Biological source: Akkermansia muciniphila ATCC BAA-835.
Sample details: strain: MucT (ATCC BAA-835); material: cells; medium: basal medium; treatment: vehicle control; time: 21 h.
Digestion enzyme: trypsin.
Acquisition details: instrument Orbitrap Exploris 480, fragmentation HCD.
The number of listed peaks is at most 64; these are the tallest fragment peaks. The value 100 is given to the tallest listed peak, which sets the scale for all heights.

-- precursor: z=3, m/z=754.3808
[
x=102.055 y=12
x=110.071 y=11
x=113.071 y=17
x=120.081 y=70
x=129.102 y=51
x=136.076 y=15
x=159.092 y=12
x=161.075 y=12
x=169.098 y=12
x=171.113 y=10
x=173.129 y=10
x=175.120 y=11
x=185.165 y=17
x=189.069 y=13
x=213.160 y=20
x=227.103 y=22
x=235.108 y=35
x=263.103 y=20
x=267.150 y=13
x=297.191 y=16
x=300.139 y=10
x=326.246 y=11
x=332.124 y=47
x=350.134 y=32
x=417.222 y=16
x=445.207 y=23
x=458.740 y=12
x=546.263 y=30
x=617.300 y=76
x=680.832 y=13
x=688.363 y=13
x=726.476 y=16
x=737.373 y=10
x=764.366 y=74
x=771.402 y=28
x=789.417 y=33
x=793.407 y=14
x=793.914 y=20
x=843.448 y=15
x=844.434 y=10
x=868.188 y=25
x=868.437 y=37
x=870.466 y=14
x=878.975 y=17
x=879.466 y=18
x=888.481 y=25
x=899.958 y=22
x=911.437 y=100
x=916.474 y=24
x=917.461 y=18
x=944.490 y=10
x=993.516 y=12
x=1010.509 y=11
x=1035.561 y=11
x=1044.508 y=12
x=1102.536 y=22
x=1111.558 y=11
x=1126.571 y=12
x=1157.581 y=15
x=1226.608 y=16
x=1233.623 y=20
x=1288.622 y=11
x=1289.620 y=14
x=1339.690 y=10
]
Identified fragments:
102.06	immonium E
120.08	immonium F
136.08	immonium Y
169.10	PA internal
175.12	y1
235.11	a2
263.10	b2
297.19	PAK internal
332.12	b3-H2O
350.13	b3
417.22	y3
445.21	b4-H2O
546.26	y4
617.30	y5
688.36	PAKYLD internal
764.37	y6
899.96	y15^2
911.44	y7
1010.51	y8
1035.56	b9
1111.56	y9
1233.62	b11-H2O
1339.69	y11
Best candidate: DFSIPAKYLDTVFFAEQNR
Confidence in the match: 99%
Modified residues: none
Calculated monoisotopic mass: 2260.1164 Da
Precursor error: +1.8 ppm
Share of listed intensity explained: 50%
Cleavages seen: 13 of 18
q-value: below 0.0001
From protein: Uncharacterized protein (Amuc_1988, B2UNT3)
Organism: Akkermansia muciniphila
Measured neutral mass: 2260.121 Da